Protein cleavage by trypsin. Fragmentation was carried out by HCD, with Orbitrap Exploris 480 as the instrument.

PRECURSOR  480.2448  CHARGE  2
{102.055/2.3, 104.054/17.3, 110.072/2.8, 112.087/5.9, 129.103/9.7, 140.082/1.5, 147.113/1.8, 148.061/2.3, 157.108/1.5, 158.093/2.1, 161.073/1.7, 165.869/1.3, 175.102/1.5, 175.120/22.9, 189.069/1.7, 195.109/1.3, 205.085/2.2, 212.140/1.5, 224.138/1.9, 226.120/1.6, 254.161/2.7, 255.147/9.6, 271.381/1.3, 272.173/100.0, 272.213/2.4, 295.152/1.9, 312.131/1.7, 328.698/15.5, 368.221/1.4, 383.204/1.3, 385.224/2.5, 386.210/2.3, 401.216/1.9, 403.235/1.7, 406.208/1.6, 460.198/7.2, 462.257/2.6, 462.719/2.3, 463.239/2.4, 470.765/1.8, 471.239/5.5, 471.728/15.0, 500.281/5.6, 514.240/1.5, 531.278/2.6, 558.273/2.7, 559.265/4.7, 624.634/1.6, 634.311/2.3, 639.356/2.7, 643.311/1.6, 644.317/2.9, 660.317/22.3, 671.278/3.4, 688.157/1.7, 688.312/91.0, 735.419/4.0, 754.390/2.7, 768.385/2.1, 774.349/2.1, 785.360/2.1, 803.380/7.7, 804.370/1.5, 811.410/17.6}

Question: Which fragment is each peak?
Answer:
- y1, 175.12
- y2, 272.17
- y3, 401.22
- y4, 500.28
- y5 2+, 328.70
- y6 2+, 386.21
- b2, 189.07
- b4, 460.20
- b5, 559.27
- b6, 688.31
- b7, 785.36
- y1-H2O, 157.11
- y1-NH3, 158.09
- y2-H2O, 254.16
- y2-NH3, 255.15
- y3-H2O, 383.20
- y5-NH3, 639.36
- y6-NH3, 754.39
- y7-NH3, 811.41
- y7-NH3 2+, 406.21
- b6-NH3, 671.28
- a2, 161.07
- a6, 660.32
- precursor-H2O 2+, 471.24
- precursor-NH3 2+, 471.73
- imm E, 102.06
- imm M, 104.05
- imm R-NH3, 112.09

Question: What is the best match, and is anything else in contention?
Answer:
1) MGDRVEPR (99%)

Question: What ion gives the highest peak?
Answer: The signal at m/z 272.173 corresponds to y2, namely the last 2 residues (PR), charge 1+.

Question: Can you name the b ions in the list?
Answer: b2, b4, b5, b6 and b7.

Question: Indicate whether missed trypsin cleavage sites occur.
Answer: 1 in total, after R4.